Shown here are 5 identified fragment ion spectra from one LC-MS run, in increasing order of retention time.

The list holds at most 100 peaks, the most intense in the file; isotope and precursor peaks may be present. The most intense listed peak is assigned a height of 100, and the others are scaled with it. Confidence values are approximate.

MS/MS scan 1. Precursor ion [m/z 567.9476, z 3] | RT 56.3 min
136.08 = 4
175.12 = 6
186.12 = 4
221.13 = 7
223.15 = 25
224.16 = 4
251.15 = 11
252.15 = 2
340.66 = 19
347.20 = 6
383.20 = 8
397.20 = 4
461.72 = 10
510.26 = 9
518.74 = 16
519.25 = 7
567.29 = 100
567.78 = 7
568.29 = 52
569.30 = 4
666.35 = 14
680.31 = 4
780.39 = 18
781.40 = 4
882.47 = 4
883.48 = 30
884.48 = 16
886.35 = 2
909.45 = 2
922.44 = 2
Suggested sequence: AGGKHNDLENVGYTAR
Confidence: high
Identified fragments: 136.08 immonium Y, 175.12 y(1), 186.12 int(GK), 340.66 b(7)++, 347.20 y(3), 397.20 b(8)++, 461.72 b(9)++, 510.26 y(4), 518.74 b(10)++, 519.25 b(10)++ M+1, 666.35 y(6), 680.31 b(7), 780.39 y(7), 781.40 y(7) M+1, 909.45 y(8), 922.44 b(9)

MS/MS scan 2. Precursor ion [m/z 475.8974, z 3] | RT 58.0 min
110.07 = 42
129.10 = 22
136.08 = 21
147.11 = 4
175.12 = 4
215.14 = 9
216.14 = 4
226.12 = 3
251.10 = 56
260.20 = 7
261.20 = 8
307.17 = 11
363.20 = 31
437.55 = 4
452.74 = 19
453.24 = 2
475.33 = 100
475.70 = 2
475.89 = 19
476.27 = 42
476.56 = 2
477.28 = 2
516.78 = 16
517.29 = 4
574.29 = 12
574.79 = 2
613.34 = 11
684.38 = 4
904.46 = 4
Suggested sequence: DYDKGYAHISTR
Confidence: very high
Identified fragments: 110.07 immonium H, 136.08 immonium Y, 175.12 y(1), 251.10 a(2), 307.17 y(5)++, 363.20 y(3), 437.55 y(11)+++, 452.74 y(8)++, 453.24 y(8)++ M+1, 475.89 precursor+++, 516.78 y(9)++, 517.29 y(9)++ M+1, 574.29 y(10)++, 574.79 y(10)++ M+1, 613.34 y(5), 684.38 y(6), 904.46 y(8)

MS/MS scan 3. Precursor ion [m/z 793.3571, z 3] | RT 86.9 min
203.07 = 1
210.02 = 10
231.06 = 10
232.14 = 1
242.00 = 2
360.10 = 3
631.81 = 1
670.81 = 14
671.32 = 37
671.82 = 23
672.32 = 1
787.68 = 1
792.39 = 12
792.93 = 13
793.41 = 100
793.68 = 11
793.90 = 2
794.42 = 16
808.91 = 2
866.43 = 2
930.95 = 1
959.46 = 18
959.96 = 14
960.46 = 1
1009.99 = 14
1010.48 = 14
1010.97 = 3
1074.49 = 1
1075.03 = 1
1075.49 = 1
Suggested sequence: DDETGEDLIQRDDDKEETVR
Confidence: high
Identified fragments: 203.07 a(2), 231.06 b(2), 360.10 b(3), 631.81 y(10)++, 787.68 precursor-NH3+++, 808.91 y(13)++, 866.43 y(14)++, 930.95 y(15)++, 959.46 y(16)++, 959.96 y(16)++ M+1, 960.46 y(16)++ M+2, 1009.99 y(17)++, 1010.48 y(17)++ M+1, 1074.49 y(18)++

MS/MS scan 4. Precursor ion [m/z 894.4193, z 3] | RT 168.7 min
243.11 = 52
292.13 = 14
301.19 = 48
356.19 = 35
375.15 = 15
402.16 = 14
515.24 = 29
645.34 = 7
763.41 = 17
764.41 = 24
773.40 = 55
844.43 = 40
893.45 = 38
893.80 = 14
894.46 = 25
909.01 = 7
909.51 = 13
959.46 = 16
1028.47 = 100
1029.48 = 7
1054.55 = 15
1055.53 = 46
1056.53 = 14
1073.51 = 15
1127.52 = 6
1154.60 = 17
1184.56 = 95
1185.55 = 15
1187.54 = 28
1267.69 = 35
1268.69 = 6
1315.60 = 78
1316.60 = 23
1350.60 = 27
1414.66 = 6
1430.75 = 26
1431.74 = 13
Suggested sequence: TGDQLPDVTLYQYNNDAGAC[Carbamidomethyl]AIGPK
Confidence: high
Identified fragments: 301.19 y(3), 402.16 b(4), 515.24 b(5), 645.34 y(6), 773.40 y(8), 844.43 y(9), 959.46 y(10), 1073.51 y(11), 1187.54 y(12), 1350.60 y(13)

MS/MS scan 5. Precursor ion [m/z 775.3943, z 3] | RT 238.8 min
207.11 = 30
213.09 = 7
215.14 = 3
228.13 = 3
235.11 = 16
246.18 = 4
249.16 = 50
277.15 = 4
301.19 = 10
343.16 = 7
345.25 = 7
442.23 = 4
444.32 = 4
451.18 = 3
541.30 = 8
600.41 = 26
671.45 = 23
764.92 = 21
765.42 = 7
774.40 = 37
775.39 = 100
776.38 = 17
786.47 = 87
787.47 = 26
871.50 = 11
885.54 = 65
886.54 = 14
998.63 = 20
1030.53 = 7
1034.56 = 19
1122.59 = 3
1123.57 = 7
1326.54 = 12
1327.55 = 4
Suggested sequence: AYSEINDFEEQLVDAGVVVVK
Confidence: very high
Identified fragments: 207.11 a(2), 228.13 int(IN), 235.11 b(2), 246.18 y(2), 343.16 int(IND), 345.25 y(3), 444.32 y(4), 451.18 b(4), 600.41 y(6), 671.45 y(7), 775.39 precursor+++, 786.47 y(8), 787.47 y(8) M+1, 885.54 y(9), 886.54 y(9) M+1, 998.63 y(10), 1326.54 b(11), 1327.55 b(11) M+1

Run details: The biological source of the sample is Pseudomonas putida KT2440. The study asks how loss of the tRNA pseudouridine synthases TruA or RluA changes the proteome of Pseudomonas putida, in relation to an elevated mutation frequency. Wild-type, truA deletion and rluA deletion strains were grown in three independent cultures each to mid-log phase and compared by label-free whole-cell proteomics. Experimental condition: strain: PaW85 (KT2440 isogenic); material: whole cells; genotype: rluA deletion; medium: M9 glucose + casamino acids; time: mid-log phase. Proteins were proteolysed with trypsin. Acquisition instrument: LTQ Orbitrap XL.